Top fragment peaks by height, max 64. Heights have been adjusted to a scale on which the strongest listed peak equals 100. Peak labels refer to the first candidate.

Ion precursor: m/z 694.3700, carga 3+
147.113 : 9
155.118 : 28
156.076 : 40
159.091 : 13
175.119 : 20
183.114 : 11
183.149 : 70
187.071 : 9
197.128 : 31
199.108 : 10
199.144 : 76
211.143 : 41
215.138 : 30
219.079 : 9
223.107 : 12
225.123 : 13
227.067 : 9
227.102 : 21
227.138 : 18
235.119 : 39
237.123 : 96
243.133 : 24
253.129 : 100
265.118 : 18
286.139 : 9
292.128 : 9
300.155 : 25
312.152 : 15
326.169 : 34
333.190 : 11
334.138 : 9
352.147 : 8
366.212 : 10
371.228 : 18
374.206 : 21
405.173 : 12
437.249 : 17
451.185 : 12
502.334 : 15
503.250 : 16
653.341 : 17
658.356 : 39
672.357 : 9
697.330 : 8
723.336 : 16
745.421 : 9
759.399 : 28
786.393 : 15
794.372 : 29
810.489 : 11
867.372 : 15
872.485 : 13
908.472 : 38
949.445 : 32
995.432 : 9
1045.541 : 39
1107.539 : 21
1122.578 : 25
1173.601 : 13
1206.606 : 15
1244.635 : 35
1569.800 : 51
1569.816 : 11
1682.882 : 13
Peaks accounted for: 175.119: y1, 502.334: y4, 745.421: y6, 1045.541: y8, 1173.601: y9, 1244.635: y10, 672.357: y11^2, 1569.800: y13, 1682.882: y14, 243.133: b2, 300.155: b3, 225.123: b2-H2O, 215.138: a2, 286.139: internal EGV, 326.169: internal PEV
Candidates, best first:
1) LEGVLPEVAQHYQDTLIR | very strong, 99%
Modifications: none
Chemical formula: C93H149N25O29
Monoisotopic mass: 2080.0953 Da
Share of listed intensity explained: 23%
Cleavages seen: 11 of 17
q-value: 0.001
Protein match: IQ motif containing GTPase activating protein 1 (Iqgap1, A0A8I6AJK7)
Protein's organism: Rattus norvegicus
Observed mass: 2080.088 Da
Order not shown by the fragments: L1-E2, P6-E7, H11-Y12, Q13-D14, T15-I17

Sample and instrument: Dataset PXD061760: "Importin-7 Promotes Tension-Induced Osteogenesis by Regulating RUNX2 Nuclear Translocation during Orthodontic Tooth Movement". Organism of origin: Rattus norvegicus. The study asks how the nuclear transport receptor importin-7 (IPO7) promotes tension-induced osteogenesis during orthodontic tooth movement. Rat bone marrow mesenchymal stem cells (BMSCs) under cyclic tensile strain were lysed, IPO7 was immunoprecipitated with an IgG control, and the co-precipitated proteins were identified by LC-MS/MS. Experimental condition: material: bone marrow mesenchymal stem cells (lysate); pull-down: IgG control; extract: immunoprecipitate. Enzyme: trypsin. Instrument of acquisition: Q Exactive. Fragment peaks have been charge-reduced to 1+ wherever their charge could be determined.